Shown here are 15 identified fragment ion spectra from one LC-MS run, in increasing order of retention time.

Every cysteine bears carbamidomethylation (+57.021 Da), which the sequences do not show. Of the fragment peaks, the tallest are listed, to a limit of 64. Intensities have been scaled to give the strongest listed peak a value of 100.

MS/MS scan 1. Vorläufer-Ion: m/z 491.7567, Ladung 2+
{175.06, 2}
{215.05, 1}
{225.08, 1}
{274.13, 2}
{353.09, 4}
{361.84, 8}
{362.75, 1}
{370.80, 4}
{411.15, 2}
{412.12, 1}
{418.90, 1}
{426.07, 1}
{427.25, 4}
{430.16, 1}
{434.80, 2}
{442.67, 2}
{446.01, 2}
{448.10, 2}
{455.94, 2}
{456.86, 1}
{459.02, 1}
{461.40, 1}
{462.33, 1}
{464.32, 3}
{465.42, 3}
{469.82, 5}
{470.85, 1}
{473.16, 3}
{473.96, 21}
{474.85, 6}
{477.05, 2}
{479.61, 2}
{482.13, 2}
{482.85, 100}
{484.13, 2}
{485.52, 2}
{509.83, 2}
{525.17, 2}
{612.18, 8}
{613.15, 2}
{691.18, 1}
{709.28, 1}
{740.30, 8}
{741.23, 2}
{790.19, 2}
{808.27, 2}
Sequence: ELQSNHVR (0.99)
Modified residues: none; Chemical formula: C40H67N15O14; Theoretical neutral mass: 981.4992 Da; Error: -0.4 ppm; Share of listed intensity explained: 59%; Taxon: Escherichia coli; Measured neutral mass: 981.499 Da
Fragment annotation:
ion	m/z
y2	274.13
y3	411.15
y5	612.18
y6	740.30
y6²⁺	370.80
y7²⁺	427.25
b7	808.27
b3-H2O	353.09
precursor-H2O²⁺	482.85
y5 iso1	613.15
y6 iso1	741.23

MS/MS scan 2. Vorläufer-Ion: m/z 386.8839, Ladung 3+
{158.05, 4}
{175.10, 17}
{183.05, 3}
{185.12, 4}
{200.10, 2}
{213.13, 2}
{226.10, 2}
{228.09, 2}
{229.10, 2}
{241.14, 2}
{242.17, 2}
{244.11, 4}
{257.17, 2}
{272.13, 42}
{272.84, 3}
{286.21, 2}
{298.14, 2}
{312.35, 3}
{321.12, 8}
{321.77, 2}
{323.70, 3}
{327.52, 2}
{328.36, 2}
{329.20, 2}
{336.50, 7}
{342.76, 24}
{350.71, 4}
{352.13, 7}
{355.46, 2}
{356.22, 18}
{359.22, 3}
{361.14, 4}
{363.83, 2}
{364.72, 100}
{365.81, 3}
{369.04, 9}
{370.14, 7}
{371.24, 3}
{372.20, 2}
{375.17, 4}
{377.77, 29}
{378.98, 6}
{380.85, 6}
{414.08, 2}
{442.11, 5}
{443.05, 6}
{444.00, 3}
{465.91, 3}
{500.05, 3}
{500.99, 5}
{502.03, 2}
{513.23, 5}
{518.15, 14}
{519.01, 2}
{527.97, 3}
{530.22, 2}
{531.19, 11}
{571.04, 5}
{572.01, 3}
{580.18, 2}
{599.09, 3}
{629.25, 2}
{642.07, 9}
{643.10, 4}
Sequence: KLAEAQEELK (0.90)
Modified residues: none; Chemical formula: C50H87N13O18; Theoretical neutral mass: 1157.6292 Da; Error: +0.6 ppm; Share of listed intensity explained: 7%; Taxon: Escherichia coli; Measured neutral mass: 1157.630 Da
Fragment annotation:
ion	m/z
y4	518.15
b4	442.11
b5	513.23
b6²⁺	321.12
y4 iso1	519.01

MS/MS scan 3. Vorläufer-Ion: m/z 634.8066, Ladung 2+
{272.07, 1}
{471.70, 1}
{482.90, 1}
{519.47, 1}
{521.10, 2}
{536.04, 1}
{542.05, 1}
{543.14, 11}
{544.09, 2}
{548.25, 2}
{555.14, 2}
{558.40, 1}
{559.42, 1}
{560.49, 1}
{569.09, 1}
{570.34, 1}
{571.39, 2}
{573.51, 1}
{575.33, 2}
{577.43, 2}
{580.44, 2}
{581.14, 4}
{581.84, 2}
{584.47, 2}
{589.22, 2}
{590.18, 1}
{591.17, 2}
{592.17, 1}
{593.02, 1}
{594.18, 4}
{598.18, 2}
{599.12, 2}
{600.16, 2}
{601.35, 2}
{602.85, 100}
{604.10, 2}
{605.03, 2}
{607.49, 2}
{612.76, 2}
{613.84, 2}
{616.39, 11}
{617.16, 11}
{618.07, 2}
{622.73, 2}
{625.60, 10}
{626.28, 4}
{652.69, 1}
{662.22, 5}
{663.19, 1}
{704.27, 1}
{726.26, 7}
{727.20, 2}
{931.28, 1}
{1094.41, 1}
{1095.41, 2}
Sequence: RDVGDM(ox)QLYR (0.90)
Modified residues: oxidation on M6; Chemical formula: C52H85N17O18S; Theoretical neutral mass: 1267.5979 Da; Error: +0.6 ppm; Share of listed intensity explained: 15%; Taxon: Escherichia coli; Measured neutral mass: 1267.599 Da
Fragment annotation:
ion	m/z
y5	726.26
b5	543.14
a6	662.22
precursor-H2O²⁺	625.60
b5 iso1	544.09
y5 iso1	727.20

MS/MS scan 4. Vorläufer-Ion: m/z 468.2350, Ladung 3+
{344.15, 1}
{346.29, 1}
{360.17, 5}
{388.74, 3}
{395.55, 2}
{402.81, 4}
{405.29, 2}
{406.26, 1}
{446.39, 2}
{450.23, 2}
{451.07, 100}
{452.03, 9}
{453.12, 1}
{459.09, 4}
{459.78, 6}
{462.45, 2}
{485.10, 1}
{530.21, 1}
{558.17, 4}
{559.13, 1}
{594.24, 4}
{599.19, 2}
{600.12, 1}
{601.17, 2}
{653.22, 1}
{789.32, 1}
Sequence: GQSHLAPINYM(ox)R (0.90)
Modified residues: oxidation on M11; Chemical formula: C60H95N19O18S; Theoretical neutral mass: 1401.6823 Da; Error: +0.6 ppm; Share of listed intensity explained: 72%; Taxon: Escherichia coli; Measured neutral mass: 1401.683 Da
Fragment annotation:
ion	m/z
y4	599.19
b6	594.24
b8²⁺	402.81
b9²⁺	459.78
b9-H2O²⁺ or b9-NH3²⁺	451.07
y4 iso1	600.12

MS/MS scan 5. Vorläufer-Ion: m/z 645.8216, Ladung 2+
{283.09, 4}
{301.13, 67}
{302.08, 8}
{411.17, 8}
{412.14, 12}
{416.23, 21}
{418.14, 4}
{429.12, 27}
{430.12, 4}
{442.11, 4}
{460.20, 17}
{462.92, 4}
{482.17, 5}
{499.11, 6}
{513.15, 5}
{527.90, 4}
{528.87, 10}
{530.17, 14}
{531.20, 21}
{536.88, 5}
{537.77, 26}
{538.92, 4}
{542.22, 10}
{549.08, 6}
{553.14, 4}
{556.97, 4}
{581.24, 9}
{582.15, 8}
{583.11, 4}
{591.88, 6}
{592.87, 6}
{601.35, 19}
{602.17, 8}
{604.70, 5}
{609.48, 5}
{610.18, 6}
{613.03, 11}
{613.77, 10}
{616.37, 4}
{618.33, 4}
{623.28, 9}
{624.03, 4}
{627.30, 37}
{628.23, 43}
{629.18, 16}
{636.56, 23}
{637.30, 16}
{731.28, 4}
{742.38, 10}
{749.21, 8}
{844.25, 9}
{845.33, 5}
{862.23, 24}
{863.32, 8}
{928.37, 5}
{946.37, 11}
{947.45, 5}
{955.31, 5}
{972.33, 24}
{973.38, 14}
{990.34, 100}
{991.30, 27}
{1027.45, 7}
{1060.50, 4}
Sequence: SEQGM(ox)SLLQPGK (0.99)
Modified residues: oxidation on M5; Chemical formula: C53H91N15O20S; Theoretical neutral mass: 1289.6286 Da; Error: +0.1 ppm; Share of listed intensity explained: 56%; Taxon: Escherichia coli; Measured neutral mass: 1289.629 Da
Fragment annotation:
ion	m/z
y3	301.13
y4	429.12
y5	542.22
y7	742.38
y9	946.37
y10²⁺	537.77
b5	549.08
b7	749.21
b8	862.23
b9	990.34
y3-H2O	283.09
y4-H2O	411.17
y4-NH3	412.14
y9-H2O	928.37
y10-H2O²⁺	528.87
b5-H2O	531.20
b7-H2O	731.28
b8-H2O	844.25
b9-H2O	972.33
precursor-H2O²⁺	636.56
y4 iso1	430.12
b8 iso1	863.32
y9 iso1	947.45
b9-H2O iso1	973.38
b9 iso1	991.30

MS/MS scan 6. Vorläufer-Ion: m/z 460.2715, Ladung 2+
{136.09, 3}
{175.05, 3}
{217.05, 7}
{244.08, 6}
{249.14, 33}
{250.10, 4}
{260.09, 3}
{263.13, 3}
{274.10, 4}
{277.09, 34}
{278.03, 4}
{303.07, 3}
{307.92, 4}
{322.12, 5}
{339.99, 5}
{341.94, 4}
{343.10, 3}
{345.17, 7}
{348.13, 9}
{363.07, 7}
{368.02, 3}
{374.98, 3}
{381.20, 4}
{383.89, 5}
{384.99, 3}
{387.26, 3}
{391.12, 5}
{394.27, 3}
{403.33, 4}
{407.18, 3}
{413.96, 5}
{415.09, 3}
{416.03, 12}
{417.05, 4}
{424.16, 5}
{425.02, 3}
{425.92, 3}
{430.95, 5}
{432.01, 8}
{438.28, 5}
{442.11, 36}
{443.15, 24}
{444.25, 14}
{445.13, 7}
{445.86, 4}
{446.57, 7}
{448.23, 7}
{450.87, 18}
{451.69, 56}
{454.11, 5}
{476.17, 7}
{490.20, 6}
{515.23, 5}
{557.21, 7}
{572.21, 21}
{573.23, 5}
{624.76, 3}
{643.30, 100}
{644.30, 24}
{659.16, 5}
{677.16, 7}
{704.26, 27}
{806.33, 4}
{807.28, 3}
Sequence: LYAGAGIVR (0.99)
Modified residues: none; Chemical formula: C42H70N12O11; Theoretical neutral mass: 918.5287 Da; Error: -0.3 ppm; Share of listed intensity explained: 51%; Taxon: Escherichia coli; Measured neutral mass: 918.528 Da
Fragment annotation:
ion	m/z
y1	175.05
y2	274.10
y4	444.25
y6	572.21
y7	643.30
y8	806.33
b2	277.09
b3	348.13
b5	476.17
a2	249.14
a5	448.23
precursor-H2O²⁺	451.69
immonium Y	136.09
y6 iso1	573.23
y7 iso1	644.30

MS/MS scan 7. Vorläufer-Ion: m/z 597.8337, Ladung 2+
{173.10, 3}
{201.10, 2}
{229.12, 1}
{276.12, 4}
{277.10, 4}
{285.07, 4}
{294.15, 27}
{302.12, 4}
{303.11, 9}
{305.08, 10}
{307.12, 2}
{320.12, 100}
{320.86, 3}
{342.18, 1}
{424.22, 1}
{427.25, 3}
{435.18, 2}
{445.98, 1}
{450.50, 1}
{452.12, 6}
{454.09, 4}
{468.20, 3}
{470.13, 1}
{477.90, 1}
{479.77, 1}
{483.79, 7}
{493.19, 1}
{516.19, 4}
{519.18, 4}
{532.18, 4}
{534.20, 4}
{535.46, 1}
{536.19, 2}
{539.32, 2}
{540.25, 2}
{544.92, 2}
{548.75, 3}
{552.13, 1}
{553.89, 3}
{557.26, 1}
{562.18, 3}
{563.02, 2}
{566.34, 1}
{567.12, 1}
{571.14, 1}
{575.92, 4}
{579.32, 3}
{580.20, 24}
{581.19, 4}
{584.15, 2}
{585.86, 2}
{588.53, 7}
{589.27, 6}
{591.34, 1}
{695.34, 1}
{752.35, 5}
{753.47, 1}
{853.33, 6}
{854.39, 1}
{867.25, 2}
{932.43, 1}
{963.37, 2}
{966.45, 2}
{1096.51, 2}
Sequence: DIITGVGAHVGR (0.90)
Modified residues: none; Chemical formula: C51H87N17O16; Theoretical neutral mass: 1193.6517 Da; Error: +1.0 ppm; Share of listed intensity explained: 11%; Taxon: Escherichia coli; Measured neutral mass: 1193.653 Da
Fragment annotation:
ion	m/z
y4	468.20
y8	752.35
y9	853.33
y9²⁺	427.25
y10	966.45
y10²⁺	483.79
y11²⁺	540.25
y6-NH3	579.32
y8 iso1	753.47
y9 iso1	854.39

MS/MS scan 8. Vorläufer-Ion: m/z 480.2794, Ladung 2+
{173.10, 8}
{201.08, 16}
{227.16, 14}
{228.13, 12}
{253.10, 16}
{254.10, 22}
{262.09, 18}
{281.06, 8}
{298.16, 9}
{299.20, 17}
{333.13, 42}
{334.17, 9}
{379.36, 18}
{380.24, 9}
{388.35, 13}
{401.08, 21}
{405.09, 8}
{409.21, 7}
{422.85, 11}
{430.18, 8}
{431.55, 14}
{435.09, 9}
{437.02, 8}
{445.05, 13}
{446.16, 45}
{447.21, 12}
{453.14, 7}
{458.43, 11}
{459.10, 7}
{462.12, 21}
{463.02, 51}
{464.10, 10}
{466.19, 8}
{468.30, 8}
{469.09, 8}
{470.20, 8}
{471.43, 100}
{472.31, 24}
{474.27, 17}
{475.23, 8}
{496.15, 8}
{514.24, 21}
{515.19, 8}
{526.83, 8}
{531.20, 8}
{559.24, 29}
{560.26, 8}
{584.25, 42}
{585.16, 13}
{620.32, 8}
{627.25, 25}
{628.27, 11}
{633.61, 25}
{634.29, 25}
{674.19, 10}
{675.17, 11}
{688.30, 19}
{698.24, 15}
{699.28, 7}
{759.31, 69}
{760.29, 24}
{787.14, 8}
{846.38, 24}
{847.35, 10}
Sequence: ISAELLASR (0.99)
Modified residues: none; Chemical formula: C41H74N12O14; Theoretical neutral mass: 958.5447 Da; Error: -0.5 ppm; Share of listed intensity explained: 51%; Taxon: Escherichia coli; Measured neutral mass: 958.544 Da
Fragment annotation:
ion	m/z
y2	262.09
y3	333.13
y4	446.16
y5	559.24
y6	688.30
y7	759.31
y8	846.38
b2	201.08
b4	401.08
b5	514.24
b6	627.25
b7	698.24
b3-H2O	254.10
b5-H2O	496.15
a2	173.10
precursor-H2O²⁺	471.43
y4 iso1	447.21
b5 iso1	515.19
y5 iso1	560.26
b6 iso1	628.27
b7 iso1	699.28
y7 iso1	760.29
y8 iso1	847.35

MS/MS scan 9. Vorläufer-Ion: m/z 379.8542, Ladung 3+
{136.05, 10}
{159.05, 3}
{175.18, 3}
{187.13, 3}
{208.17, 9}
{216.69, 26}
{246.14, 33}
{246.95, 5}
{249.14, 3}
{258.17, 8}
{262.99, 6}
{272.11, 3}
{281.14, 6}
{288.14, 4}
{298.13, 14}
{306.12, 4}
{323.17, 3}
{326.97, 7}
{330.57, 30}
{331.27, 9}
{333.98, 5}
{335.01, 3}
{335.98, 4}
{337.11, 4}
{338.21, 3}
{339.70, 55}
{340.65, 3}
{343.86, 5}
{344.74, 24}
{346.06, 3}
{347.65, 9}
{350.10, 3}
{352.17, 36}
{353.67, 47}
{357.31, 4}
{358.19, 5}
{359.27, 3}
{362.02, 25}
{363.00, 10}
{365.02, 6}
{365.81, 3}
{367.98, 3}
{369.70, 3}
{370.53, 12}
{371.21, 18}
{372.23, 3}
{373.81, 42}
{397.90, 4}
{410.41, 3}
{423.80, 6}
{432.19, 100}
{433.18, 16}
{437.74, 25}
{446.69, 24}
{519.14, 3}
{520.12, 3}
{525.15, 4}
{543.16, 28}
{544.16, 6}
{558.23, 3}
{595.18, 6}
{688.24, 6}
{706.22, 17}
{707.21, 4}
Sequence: EHYLYWAR (0.95)
Modified residues: none; Chemical formula: C55H72N14O13; Theoretical neutral mass: 1136.5403 Da; Error: +0.4 ppm; Share of listed intensity explained: 55%; Taxon: Escherichia coli; Measured neutral mass: 1136.541 Da
Fragment annotation:
ion	m/z
y1	175.18
y2	246.14
y3	432.19
y3²⁺	216.69
y4	595.18
y4²⁺	298.13
b4	543.16
b5	706.22
b5²⁺	353.67
b6²⁺	446.69
b5-H2O²⁺	344.74
b6-H2O²⁺	437.74
precursor-H2O³⁺	373.81
immonium Y	136.05
immonium W	159.05
y3 iso1	433.18
b4 iso1	544.16
b5 iso1	707.21

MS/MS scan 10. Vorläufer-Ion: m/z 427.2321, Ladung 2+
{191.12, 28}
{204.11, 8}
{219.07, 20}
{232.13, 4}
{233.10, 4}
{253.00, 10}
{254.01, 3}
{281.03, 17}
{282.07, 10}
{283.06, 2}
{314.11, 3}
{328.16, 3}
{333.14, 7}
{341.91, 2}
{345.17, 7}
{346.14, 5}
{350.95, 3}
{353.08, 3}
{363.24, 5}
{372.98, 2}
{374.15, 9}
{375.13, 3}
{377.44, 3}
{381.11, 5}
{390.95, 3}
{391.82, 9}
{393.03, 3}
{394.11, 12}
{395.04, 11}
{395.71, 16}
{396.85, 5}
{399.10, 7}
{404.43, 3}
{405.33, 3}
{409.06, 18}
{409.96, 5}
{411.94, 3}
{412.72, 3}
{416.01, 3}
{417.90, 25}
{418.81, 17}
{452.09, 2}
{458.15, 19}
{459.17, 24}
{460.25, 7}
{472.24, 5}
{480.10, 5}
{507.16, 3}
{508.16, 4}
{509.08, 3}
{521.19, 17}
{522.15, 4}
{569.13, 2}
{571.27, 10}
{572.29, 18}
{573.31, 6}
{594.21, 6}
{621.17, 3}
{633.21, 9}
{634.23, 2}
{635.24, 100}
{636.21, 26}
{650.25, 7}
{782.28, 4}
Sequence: AFNFGIGK (0.99)
Modified residues: none; Chemical formula: C41H60N10O10; Theoretical neutral mass: 852.4494 Da; Error: +0.3 ppm; Share of listed intensity explained: 43%; Taxon: Escherichia coli; Measured neutral mass: 852.450 Da
Fragment annotation:
ion	m/z
y2	204.11
y4	374.15
y5	521.19
y6	635.24
y7	782.28
y7²⁺	391.82
b2	219.07
b3	333.14
b4	480.10
b6	650.25
b6-NH3	633.21
a2	191.12
y4 iso1	375.13
y5 iso1	522.15
b6-NH3 iso1	634.23
y6 iso1	636.21

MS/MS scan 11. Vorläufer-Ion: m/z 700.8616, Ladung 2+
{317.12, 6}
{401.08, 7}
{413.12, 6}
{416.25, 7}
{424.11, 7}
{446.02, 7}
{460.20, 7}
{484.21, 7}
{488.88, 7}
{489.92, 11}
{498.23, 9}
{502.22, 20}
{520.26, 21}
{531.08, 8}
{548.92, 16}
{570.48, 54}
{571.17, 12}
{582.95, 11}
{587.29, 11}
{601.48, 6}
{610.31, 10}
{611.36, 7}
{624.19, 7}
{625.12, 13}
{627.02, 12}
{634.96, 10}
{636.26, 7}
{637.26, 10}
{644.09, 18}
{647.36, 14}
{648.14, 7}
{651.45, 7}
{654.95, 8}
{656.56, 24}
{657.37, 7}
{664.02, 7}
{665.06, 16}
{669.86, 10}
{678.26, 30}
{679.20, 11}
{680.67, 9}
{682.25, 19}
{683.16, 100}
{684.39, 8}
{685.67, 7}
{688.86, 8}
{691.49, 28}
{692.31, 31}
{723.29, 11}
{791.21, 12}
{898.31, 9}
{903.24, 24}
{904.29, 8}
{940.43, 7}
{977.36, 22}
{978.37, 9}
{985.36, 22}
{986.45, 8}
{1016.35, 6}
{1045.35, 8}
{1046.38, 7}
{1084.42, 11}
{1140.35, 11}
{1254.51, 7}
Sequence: GGPIVWISETDAR (0.90)
Modified residues: none; Chemical formula: C62H97N17O20; Theoretical neutral mass: 1399.7096 Da; Error: -0.7 ppm; Share of listed intensity explained: 15%; Taxon: Escherichia coli; Measured neutral mass: 1399.709 Da
Fragment annotation:
ion	m/z
y6	678.26
y7	791.21
y8	977.36
y11²⁺	644.09
b5	424.11
b6	610.31
b7	723.29
y6 iso1	679.20
y8 iso1	978.37

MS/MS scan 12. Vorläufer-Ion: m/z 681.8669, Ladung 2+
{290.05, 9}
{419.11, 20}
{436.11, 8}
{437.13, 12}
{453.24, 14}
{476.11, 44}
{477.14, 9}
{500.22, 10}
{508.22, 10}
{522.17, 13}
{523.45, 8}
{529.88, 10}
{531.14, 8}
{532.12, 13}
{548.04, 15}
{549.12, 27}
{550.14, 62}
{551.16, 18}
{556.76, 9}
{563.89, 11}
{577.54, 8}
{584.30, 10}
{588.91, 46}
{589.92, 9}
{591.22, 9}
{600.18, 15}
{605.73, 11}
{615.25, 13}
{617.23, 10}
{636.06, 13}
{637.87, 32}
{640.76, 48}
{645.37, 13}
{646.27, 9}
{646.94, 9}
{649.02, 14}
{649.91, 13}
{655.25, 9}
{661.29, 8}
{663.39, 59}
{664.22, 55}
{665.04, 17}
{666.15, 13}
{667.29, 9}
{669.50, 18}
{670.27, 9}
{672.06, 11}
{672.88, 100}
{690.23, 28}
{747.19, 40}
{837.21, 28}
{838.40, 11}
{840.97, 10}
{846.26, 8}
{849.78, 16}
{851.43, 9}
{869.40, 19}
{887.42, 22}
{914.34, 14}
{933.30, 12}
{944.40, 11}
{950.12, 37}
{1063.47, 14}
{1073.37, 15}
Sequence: SVILLM(ox)TIGEDR (0.99)
Modified residues: oxidation on M6; Chemical formula: C58H103N15O20S; Theoretical neutral mass: 1361.7225 Da; Error: -2.4 ppm; Share of listed intensity explained: 33%; Taxon: Escherichia coli; Measured neutral mass: 1361.719 Da
Fragment annotation:
ion	m/z
y2	290.05
y3	419.11
y4	476.11
y6	690.23
y7	837.21
y9	1063.47
y10²⁺	588.91
b8	887.42
b9	944.40
y8-NH3	933.30
y9-H2O²⁺	523.45
b5-H2O	508.22
b6-H2O	655.25
b8-H2O	869.40
precursor-H2O²⁺	672.88
y4 iso1	477.14
y7 iso1	838.40

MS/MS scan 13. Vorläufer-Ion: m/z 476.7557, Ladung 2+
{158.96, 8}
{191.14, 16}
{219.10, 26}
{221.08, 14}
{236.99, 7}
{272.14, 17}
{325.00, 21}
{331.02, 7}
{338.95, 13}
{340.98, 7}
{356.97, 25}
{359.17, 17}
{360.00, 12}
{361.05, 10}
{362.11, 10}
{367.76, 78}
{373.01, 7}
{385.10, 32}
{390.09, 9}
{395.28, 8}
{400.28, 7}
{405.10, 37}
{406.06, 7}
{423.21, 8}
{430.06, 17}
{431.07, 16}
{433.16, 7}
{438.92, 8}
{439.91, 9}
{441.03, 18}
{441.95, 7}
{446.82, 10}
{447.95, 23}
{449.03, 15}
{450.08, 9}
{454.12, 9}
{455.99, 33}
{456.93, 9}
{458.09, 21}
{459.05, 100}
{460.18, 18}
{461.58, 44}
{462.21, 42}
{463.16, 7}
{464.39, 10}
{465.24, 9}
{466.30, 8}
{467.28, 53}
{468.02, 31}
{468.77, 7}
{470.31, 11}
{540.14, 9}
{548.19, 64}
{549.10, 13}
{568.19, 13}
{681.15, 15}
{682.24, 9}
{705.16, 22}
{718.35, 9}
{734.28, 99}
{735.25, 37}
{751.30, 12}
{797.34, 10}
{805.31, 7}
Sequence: FAWYLPR (0.98)
Modified residues: none; Chemical formula: C49H65N11O9; Theoretical neutral mass: 951.4967 Da; Error: +0.2 ppm; Share of listed intensity explained: 39%; Taxon: Escherichia coli; Measured neutral mass: 951.497 Da
Fragment annotation:
ion	m/z
y2	272.14
y3	385.10
y4	548.19
y5	734.28
y5²⁺	367.76
y6	805.31
b2	219.10
b3	405.10
b4	568.19
b5	681.15
a4	540.14
precursor-H2O²⁺	468.02
immonium W	158.96
b3 iso1	406.06
y4 iso1	549.10
y5 iso1	735.25

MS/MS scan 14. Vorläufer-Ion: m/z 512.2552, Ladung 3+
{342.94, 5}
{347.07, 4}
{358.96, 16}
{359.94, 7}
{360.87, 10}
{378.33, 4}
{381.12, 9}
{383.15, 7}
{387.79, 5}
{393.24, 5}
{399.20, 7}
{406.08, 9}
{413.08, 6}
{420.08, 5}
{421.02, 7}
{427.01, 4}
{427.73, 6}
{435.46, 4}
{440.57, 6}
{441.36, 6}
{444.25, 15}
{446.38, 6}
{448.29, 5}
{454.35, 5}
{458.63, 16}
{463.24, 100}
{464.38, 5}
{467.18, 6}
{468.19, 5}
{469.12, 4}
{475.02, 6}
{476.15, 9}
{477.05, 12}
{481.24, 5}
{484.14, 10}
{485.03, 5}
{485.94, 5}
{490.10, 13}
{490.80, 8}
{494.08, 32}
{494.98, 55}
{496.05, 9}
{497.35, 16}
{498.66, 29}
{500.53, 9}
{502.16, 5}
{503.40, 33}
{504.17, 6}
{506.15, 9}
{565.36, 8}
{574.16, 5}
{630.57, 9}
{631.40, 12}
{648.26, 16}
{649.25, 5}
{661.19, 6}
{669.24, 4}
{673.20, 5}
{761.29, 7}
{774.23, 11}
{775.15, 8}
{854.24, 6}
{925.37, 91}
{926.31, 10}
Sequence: GEM(ox)PETLLEIMQK (0.90)
Modified residues: oxidation on M3; Chemical formula: C65H111N15O23S2; Theoretical neutral mass: 1533.7419 Da; Error: +1.2 ppm; Share of listed intensity explained: 13%; Taxon: Escherichia coli; Measured neutral mass: 1533.744 Da
Fragment annotation:
ion	m/z
y3	406.08
y5	648.26
y6	761.29
y6²⁺	381.12
b6	661.19
b7	774.23
b8²⁺	444.25
b11²⁺	630.57
b4-H2O	413.08
precursor-H2O³⁺	506.15
y5 iso1	649.25

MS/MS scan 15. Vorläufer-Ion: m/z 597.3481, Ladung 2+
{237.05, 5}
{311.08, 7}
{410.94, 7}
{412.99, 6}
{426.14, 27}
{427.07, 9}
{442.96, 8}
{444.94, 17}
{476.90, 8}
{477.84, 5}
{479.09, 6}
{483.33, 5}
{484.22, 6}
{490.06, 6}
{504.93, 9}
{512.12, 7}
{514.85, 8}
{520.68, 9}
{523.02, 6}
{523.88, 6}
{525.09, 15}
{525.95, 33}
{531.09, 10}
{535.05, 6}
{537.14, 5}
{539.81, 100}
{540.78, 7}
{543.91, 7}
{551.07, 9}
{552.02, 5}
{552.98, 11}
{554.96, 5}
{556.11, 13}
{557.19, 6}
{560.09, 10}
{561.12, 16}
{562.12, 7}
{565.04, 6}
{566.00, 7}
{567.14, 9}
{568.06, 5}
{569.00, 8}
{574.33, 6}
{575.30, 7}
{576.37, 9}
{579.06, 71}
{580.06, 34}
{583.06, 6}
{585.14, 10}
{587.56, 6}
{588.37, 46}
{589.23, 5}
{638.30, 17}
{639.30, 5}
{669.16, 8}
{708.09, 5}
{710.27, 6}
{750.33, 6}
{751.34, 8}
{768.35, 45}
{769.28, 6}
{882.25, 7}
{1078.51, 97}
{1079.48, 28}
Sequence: GSIGQLLVNPVP (0.99)
Modified residues: none; Chemical formula: C54H92N14O16; Theoretical neutral mass: 1192.6816 Da; Error: +0.1 ppm; Share of listed intensity explained: 35%; Taxon: Escherichia coli; Measured neutral mass: 1192.682 Da
Fragment annotation:
ion	m/z
y5	525.09
y6	638.30
b6	556.11
b7	669.16
b8	768.35
b11	1078.51
b8-H2O	750.33
y4 or b5-NH3	426.14
precursor-H2O²⁺	588.37
b6 iso1	557.19
y6 iso1	639.30
b8 iso1	769.28
b11 iso1	1079.48

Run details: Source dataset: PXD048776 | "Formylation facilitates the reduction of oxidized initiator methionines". Sample species: Escherichia coli. The study asks how formylation or acetylation of initiator methionines affects their oxidation and their enzymatic reduction by methionine sulfoxide reductases. These two runs appear to be in vitro assays of a formylated MobB N-terminal substrate reduced by MsrA or by MsrB. Experimental condition: method: C18 nanoLC, Orbitrap Fusion Lumos, positive mode, DDA CID. Peptides were produced with trypsin as the protease. Fragmentation mode: CID. Expect fragment mass errors of up to 0.5 m/z.